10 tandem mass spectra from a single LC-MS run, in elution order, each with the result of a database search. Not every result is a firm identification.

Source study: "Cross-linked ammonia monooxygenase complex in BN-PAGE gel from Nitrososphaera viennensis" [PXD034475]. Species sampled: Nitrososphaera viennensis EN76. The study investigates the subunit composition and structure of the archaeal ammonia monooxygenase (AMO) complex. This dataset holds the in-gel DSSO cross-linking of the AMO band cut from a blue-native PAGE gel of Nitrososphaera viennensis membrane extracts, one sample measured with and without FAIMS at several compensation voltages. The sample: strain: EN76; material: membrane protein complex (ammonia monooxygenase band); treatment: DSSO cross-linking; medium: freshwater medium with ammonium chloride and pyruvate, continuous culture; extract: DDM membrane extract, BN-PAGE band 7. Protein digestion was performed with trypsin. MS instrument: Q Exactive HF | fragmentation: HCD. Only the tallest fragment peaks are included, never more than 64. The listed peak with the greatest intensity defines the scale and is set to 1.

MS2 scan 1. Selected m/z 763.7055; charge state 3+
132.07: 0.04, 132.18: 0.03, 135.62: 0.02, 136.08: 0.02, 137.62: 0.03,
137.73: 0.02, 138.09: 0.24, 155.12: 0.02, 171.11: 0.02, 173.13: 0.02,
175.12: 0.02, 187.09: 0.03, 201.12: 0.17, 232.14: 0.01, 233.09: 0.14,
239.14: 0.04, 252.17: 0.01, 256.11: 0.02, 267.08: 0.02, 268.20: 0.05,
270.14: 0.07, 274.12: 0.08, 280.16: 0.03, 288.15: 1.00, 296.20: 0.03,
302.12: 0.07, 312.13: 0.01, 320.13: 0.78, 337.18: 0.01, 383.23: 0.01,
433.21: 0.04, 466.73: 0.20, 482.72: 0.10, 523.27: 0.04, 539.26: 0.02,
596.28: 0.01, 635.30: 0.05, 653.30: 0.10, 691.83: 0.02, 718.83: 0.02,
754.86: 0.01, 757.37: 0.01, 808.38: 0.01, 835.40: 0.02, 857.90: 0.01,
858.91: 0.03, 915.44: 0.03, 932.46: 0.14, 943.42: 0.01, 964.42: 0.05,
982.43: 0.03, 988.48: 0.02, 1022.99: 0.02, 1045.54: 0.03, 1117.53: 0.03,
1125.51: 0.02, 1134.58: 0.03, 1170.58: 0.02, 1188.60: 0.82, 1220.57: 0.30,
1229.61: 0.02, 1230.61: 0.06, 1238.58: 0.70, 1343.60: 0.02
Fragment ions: no ion series assigned
Hits: no reliable match

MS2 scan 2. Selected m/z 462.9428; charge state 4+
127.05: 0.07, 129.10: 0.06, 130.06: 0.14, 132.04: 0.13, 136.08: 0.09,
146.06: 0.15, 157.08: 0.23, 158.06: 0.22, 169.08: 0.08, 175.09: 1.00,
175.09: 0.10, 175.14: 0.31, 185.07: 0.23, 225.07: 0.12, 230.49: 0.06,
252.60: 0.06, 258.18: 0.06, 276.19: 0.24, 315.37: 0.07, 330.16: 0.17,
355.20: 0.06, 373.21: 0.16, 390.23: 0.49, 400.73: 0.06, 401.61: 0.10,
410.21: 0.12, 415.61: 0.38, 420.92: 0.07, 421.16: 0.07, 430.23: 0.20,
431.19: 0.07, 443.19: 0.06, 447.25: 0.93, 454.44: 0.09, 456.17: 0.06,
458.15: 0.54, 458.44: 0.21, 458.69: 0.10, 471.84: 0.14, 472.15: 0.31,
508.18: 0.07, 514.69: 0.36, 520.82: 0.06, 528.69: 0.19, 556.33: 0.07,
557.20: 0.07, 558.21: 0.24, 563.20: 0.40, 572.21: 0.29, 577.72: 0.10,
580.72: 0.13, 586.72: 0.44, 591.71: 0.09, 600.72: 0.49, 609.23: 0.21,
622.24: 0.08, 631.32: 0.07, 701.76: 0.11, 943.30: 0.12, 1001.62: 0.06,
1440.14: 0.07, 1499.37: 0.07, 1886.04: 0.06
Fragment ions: no ion series assigned
Hits: no peptide assigned

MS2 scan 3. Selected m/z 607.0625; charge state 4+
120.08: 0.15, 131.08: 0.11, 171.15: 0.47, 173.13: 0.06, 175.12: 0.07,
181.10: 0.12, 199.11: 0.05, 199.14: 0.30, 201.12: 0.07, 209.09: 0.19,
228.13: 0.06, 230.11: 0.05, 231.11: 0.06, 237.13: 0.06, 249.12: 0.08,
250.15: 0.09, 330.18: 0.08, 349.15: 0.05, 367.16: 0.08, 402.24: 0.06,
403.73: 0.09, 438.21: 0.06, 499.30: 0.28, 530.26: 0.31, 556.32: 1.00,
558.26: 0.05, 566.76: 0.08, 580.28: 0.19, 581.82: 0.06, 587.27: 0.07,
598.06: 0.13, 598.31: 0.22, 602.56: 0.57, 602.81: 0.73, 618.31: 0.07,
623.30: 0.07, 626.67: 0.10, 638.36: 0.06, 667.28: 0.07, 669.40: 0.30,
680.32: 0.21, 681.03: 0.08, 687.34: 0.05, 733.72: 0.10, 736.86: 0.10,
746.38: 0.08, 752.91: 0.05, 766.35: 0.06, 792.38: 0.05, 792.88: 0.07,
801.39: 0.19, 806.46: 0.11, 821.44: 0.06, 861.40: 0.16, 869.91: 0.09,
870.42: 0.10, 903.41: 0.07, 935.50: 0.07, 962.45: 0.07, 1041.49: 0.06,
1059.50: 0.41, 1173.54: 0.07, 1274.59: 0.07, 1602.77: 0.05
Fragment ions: no ion series assigned
Hits: unidentified

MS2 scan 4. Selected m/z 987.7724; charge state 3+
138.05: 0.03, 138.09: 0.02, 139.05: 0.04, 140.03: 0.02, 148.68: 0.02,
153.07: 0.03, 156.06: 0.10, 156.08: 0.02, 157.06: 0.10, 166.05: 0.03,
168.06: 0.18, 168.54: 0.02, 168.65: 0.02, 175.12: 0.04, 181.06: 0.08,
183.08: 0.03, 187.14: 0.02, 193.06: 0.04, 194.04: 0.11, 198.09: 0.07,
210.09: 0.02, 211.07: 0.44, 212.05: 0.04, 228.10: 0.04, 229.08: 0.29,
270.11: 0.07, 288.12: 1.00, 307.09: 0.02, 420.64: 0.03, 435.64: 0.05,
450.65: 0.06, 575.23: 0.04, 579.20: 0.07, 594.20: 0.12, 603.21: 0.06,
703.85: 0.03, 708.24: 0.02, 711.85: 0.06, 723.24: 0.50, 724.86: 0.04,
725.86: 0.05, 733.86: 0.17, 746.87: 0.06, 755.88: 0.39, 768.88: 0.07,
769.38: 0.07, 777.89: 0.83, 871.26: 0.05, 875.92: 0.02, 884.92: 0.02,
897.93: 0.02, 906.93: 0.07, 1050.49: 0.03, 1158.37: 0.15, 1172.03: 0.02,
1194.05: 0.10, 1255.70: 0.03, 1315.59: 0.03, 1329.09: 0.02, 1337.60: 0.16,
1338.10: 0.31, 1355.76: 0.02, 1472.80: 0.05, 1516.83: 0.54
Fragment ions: no ion series assigned
Hits: no peptide assigned

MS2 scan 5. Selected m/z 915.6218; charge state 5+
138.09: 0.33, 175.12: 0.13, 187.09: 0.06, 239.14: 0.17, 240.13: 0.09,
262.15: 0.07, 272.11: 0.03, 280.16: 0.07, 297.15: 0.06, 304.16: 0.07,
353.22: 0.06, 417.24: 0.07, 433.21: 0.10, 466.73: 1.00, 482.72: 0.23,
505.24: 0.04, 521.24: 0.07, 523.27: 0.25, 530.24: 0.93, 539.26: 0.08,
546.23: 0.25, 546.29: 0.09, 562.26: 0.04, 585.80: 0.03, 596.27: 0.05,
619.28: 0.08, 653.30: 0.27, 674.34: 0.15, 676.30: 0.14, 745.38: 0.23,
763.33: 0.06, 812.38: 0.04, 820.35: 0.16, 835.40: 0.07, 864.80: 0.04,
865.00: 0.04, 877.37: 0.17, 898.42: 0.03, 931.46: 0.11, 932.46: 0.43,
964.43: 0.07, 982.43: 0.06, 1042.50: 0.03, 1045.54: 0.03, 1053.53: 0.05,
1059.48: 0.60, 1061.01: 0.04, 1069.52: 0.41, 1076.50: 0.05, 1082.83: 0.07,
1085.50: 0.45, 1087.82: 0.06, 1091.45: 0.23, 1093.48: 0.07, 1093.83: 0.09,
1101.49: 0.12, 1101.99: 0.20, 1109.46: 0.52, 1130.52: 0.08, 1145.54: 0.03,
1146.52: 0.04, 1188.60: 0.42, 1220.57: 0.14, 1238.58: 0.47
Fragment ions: no ion series assigned
Hits: unknown

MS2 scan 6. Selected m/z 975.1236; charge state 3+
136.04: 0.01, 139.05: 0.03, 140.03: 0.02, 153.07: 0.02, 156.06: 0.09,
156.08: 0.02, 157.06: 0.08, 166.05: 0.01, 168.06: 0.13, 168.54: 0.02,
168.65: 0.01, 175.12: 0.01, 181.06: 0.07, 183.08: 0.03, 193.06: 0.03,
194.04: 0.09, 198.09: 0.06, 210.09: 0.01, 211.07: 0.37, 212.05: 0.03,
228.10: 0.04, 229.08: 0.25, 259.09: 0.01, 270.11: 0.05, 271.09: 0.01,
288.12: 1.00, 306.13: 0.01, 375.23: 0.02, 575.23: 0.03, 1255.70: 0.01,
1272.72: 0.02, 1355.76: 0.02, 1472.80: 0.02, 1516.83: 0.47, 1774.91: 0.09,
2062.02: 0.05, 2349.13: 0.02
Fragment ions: no ion series assigned
Hits: none found

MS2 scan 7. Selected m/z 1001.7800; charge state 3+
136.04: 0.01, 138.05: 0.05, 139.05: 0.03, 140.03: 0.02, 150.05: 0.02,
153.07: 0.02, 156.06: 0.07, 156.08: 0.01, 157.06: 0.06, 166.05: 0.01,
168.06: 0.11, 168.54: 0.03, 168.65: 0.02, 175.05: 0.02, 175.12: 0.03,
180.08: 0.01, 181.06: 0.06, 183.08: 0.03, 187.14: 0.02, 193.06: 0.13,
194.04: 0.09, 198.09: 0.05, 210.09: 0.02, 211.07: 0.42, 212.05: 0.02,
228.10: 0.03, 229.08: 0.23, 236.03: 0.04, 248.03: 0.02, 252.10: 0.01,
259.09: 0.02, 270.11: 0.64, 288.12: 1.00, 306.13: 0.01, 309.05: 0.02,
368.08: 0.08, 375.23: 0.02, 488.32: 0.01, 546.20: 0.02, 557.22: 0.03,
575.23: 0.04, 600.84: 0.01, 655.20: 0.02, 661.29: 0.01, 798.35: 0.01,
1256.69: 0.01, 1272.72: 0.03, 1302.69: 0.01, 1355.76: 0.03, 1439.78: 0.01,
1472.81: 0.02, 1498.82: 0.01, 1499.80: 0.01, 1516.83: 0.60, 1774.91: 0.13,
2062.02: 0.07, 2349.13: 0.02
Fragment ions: no ion series assigned
Hits: not identified

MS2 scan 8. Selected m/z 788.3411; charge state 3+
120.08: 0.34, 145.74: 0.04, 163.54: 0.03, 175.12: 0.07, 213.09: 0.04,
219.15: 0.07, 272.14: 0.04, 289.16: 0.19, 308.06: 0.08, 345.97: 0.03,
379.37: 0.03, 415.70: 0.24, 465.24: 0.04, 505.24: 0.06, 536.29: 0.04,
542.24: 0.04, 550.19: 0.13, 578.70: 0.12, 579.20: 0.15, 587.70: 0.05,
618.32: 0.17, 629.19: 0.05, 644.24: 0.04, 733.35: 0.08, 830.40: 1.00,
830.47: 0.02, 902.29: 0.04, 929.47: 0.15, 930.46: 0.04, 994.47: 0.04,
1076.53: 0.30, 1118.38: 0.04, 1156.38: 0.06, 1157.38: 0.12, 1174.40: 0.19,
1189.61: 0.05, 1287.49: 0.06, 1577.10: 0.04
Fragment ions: no ion series assigned
Hits: unidentified

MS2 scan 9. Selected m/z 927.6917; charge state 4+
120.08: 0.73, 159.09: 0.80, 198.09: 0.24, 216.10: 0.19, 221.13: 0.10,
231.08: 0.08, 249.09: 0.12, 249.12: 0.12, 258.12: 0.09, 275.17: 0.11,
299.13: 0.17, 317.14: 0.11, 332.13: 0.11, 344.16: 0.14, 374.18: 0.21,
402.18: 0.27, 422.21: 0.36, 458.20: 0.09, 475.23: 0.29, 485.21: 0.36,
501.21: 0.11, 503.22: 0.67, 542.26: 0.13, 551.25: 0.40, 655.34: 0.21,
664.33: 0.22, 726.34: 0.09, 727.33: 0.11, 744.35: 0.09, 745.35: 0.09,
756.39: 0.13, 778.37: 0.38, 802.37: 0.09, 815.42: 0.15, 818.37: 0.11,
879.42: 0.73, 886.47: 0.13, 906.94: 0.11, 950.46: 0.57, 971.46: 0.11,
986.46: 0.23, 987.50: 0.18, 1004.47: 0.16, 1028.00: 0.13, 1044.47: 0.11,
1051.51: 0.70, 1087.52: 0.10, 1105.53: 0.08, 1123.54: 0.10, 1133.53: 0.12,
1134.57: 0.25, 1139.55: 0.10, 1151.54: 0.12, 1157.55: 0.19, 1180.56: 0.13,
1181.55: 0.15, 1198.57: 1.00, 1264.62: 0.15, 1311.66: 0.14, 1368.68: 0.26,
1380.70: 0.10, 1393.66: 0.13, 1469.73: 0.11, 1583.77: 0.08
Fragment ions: {"y2": 275.17, "y3": 422.21, "y4": 551.25, "y5": 664.33, "y6": 778.37, "y7": 879.42, "y8": 950.46, "y9": 1051.51, "y10": 1198.57, "y11": 1311.66, "y12": 1368.68, "y13": 1469.73, "y14": 1583.77, "y17²⁺": 906.94, "y18²⁺": 971.46, "y19²⁺": 1028.00, "b3": 216.10, "b4": 402.18, "b5": 503.22, "b8": 802.37, "b11": 1044.47, "b12": 1157.55, "y7-CH4SO": 815.42, "y10-CH4SO": 1134.57, "y10-H2O": 1180.56, "y10-NH3": 1181.55, "b3-H2O": 198.09, "b5-H2O": 485.21, "b12-H2O": 1139.55, "a4": 374.18, "a5": 475.23, "int. TF-CO": 221.13, "int. TM[Oxidation]-H2O": 231.08, "int. TM[Oxidation]": 249.09, "int. TF": 249.12, "int. AW": 258.12, "int. TGNA": 344.16, "int. PTTGNA": 542.26, "Imm-F": 120.08, "Imm-W": 159.09}
Hits:
1) GSAWTPTTGNAITM[Oxidation]TFIETGANTGIFTATNIEM[Oxidation]QK 0.99
Precursor error: -3.2 ppm | Explained intensity: 79%

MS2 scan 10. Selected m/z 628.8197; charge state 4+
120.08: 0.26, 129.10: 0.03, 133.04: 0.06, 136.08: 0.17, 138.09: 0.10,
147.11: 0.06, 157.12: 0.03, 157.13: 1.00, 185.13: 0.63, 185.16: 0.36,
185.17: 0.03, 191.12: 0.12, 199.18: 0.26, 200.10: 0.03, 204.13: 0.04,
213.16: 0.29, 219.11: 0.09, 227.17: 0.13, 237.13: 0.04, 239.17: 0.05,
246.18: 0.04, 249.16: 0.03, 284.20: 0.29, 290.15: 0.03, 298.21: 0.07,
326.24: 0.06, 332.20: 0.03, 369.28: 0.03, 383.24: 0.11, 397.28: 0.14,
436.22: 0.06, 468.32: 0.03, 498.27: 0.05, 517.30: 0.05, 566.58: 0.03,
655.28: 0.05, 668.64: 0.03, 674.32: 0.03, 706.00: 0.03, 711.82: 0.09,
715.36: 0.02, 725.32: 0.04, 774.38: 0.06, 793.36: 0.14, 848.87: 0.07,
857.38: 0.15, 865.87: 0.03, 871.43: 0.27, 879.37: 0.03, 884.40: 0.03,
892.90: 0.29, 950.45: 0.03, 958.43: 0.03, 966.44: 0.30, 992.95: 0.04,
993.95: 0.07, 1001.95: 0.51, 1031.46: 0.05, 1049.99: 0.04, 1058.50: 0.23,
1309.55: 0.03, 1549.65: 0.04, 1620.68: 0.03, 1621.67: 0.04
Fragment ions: no ion series assigned
Hits: not identified